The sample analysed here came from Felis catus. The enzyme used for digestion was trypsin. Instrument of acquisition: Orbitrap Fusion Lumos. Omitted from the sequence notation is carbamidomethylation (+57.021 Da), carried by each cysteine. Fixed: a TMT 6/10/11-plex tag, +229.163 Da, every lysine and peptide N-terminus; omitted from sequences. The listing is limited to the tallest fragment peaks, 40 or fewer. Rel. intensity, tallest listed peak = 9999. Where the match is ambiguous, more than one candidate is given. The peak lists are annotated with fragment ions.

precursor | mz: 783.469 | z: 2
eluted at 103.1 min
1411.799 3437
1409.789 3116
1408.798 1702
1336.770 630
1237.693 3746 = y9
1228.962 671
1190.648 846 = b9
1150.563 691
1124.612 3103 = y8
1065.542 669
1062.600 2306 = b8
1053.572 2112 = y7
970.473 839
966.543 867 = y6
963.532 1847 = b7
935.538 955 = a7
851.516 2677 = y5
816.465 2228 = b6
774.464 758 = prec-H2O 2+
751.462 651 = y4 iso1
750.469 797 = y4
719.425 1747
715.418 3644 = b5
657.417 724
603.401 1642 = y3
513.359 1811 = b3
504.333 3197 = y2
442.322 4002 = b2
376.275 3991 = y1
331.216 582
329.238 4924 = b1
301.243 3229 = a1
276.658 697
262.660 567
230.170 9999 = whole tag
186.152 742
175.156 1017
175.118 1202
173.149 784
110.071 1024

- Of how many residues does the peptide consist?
  10 residues.

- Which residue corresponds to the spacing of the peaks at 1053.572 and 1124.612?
  A difference of 71.040 is observed; it matches alanine (A), residue mass 71.037.

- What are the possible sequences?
  VLASDTFVQK
Confidence: 99%